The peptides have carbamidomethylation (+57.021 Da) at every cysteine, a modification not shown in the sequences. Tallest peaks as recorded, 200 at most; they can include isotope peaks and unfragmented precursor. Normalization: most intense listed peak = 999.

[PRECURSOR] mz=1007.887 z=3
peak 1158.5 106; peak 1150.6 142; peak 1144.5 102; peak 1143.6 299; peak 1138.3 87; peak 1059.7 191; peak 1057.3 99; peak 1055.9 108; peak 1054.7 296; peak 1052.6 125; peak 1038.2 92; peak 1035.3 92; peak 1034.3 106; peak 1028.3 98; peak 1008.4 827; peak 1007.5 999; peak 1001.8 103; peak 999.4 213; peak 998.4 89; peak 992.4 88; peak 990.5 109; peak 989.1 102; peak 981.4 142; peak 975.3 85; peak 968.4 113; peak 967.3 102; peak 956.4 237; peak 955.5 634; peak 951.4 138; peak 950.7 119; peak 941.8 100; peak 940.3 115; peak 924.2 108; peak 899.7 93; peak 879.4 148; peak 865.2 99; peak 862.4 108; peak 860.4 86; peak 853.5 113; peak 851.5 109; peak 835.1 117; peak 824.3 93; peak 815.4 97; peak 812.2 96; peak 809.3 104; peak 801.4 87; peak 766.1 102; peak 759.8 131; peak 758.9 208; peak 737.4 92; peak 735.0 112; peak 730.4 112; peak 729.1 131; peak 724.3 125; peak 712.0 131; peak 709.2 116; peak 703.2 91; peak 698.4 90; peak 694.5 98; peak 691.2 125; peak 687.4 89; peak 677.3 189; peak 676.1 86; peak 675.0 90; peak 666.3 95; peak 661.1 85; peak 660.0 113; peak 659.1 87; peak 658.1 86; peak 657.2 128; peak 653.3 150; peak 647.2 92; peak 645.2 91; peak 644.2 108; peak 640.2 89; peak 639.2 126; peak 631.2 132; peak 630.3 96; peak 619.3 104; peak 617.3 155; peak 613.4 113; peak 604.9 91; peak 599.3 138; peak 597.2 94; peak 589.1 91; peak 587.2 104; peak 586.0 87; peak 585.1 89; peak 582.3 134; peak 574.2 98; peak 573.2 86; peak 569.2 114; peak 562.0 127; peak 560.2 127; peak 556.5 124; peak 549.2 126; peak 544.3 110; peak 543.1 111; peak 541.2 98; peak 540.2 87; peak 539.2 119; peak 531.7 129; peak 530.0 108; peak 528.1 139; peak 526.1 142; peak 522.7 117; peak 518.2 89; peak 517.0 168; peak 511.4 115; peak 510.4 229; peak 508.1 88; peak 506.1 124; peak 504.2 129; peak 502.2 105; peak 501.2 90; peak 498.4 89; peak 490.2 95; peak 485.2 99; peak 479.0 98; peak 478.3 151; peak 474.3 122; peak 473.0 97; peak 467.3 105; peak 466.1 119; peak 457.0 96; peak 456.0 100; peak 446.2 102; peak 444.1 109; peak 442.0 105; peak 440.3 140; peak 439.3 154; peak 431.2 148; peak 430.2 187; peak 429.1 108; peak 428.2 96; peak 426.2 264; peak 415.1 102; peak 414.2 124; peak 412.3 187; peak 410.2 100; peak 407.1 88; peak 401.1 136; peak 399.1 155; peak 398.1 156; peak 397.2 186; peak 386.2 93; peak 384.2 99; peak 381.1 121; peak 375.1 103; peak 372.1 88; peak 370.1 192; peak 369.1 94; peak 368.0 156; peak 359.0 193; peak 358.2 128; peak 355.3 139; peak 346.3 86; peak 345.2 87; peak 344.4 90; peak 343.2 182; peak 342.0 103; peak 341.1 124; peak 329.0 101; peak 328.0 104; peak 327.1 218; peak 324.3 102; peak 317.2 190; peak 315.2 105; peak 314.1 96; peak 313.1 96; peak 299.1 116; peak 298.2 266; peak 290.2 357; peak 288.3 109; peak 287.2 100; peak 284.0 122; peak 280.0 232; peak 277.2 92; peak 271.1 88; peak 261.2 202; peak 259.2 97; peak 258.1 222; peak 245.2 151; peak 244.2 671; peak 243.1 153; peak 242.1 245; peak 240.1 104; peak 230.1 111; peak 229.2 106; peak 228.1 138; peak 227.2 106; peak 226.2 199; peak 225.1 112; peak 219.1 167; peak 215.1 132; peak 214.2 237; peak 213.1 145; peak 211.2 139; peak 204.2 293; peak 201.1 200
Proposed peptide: PSIPAGSVGIAGLQTGVYPISTPGGWQLIGK
Est. probability: 0.99
PTMs: none | Calculated mass: 3020.6335 Da | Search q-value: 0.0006 | Source protein: 5-oxoprolinase subunit B (pxpB, P60495) | Position in protein: 170-200 | Protein's organism: Bacillus subtilis
Ion assignments: 955.5 = y9+, 1143.6 = y11+, 204.2 = y2+, 298.2 = b3+, 956.4 = y9+ 13C, 758.9 = y14++, 317.2 = y3+, 1144.5 = y11+ 13C, 801.4 = y7+

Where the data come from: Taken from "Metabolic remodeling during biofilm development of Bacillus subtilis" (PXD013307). The sample was obtained from Bacillus subtilis subsp. subtilis NCIB 3610 = ATCC 6051 = DSM 10. Conditions of this sample: strain: NCIB 3610; material: pellicle biofilm cells; time: 28 h. Peptides were produced with trypsin as the protease. Dissociation method: HCD. Low-resolution MS/MS; allow 0.5 m/z on fragment masses.